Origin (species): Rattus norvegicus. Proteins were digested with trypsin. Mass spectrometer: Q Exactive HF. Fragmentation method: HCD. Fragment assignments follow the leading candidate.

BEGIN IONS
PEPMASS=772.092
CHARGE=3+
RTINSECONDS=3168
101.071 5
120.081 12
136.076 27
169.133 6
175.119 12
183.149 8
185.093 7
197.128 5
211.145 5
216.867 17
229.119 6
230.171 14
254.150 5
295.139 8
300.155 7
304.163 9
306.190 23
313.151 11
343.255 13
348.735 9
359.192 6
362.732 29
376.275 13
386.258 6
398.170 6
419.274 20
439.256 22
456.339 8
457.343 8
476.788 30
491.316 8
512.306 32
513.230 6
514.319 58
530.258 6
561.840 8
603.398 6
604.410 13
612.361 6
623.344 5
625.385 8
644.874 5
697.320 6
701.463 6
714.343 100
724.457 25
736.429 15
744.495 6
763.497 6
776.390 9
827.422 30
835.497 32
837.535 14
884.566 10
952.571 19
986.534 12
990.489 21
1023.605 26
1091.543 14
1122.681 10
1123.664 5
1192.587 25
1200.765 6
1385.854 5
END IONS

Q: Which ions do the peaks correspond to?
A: 101.071 = Q immonium, 136.076 = Y immonium, 175.119 = y1+, 183.149 = int PL-CO, 185.093 = int PS, 211.145 = int PL, 229.119 = int LD, 230.171 = intact tag, 300.155 = int LDA, 304.163 = y2+, 386.258 = b2+, 439.256 = int PLLD, 513.230 = y4-NH3+, 514.319 = b3+, 530.258 = y4+, 697.320 = y6-NH3+, 714.343 = y6+, 724.457 = b5+, 827.422 = y7+, 837.535 = b6+, 952.571 = b7+, 990.489 = y8+, 1023.605 = b8+, 1091.543 = y9+, 1122.681 = b9+, 1192.587 = y10+

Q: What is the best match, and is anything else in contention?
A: (+229.16)-GVQPLLDAVTTYLPSPEER (prob. 99%)